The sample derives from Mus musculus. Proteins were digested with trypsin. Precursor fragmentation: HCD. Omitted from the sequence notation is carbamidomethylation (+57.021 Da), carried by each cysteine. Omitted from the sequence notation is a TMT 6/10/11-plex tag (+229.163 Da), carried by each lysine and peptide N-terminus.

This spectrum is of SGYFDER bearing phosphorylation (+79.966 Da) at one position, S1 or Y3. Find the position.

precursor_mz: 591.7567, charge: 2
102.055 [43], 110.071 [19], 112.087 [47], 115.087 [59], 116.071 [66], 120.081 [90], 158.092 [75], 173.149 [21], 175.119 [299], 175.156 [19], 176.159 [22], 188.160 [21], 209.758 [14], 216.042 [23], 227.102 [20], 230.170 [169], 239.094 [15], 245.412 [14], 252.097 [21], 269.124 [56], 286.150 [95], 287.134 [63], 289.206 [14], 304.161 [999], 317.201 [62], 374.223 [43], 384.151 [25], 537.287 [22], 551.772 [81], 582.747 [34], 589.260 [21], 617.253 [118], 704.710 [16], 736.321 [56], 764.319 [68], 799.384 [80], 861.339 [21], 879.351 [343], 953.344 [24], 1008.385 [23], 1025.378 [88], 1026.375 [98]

With the modification on Y3 there is a fit to b(1) at 317.201 and b(2) at 374.223; with it on S1 there is not. The location is Y3: SGY(+79.97)FDER.

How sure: high
Fragment ions:
  102.055 imm E
  112.087 imm R-NH3
  120.081 imm F
  158.092 y(1)-NH3
  175.119 y(1)
  216.042 imm Y(ph)
  230.170 whole tag
  286.150 y(2)-H2O
  287.134 y(2)-NH3
  289.206 a(1)
  304.161 y(2)
  317.201 b(1)
  374.223 b(2)
  582.747 p-H2O^2+
  589.260 a(3)
  617.253 b(3)
  736.321 a(4)
  764.319 b(4)
  861.339 b(5)-H2O
  879.351 b(5)
  1008.385 b(6)